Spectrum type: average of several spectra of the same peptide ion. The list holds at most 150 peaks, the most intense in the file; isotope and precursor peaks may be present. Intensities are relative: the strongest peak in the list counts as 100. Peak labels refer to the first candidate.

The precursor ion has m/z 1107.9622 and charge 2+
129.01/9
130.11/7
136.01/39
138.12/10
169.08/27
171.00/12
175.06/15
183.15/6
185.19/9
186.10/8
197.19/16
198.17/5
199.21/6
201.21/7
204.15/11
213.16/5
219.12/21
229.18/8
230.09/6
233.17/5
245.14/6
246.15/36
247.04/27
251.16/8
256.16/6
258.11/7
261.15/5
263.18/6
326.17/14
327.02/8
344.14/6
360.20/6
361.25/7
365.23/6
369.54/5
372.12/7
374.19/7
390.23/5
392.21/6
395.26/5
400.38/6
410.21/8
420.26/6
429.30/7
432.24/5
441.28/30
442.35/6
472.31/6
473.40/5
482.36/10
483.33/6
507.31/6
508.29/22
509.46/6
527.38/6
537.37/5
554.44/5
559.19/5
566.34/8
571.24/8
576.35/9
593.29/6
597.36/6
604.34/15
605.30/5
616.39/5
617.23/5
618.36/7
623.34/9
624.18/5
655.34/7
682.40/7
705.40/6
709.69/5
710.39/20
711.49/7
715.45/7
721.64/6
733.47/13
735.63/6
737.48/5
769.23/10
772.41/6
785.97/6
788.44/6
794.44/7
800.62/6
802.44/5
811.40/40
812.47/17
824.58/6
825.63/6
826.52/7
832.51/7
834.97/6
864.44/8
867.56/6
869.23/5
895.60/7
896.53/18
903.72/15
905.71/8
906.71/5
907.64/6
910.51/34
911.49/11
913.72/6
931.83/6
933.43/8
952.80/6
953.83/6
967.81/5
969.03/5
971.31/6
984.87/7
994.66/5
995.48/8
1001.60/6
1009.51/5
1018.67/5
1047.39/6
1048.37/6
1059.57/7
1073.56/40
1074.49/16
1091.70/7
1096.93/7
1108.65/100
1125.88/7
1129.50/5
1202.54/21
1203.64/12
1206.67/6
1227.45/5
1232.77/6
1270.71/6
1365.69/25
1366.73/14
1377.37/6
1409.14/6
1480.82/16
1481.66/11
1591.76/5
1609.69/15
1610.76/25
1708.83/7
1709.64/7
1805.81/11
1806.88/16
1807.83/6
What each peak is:
| m/z | ion |
|---|---|
| 175.06 | y1 +R |
| 246.15 | y2 +A |
| 361.25 | y3 +D |
| 508.29 | y4 +F |
| 623.34 | y5 +D |
| 710.39 | y6 +S |
| 811.40 | y7 +T |
| 910.51 | y8 +V |
| 1073.56 | y9 +Y |
| 537.37 | y9^2 |
| 1202.54 | y10 +E |
| 1365.69 | y11 +Y |
| 1480.82 | y12 +D |
| 1609.69 | y13 +E |
| 1708.83 | y14 +V |
| 1805.81 | y15 +P |
| 903.72 | y15^2 |
| 410.21 | b3 +DMY |
| 507.31 | b4 +P |
| 392.21 | b3-H2O |
| 995.48 | b8-H2O |
| 219.12 | a2 |
| 136.01 | imm Y |
| 509.46 | y4 isotope |
| 711.49 | y6 isotope |
| 812.47 | y7 isotope |
| 911.49 | y8 isotope |
| 1074.49 | y9 isotope |
| 1203.64 | y10 isotope |
| 1366.73 | y11 isotope |
| 1481.66 | y12 isotope |
| 1709.64 | y14 isotope |
Peptide: DMYPVEDYEYVTSDFDAR
ID confidence: almost certain
Mods: none; Calculated mass: 2213.9099 Da; Share of listed intensity explained: 35%; Order not shown by the fragments: D1-Y3

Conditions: The material is from Zea mays. Precursor fragmentation: HCD. Fragment m/z values are accurate only to about 0.5.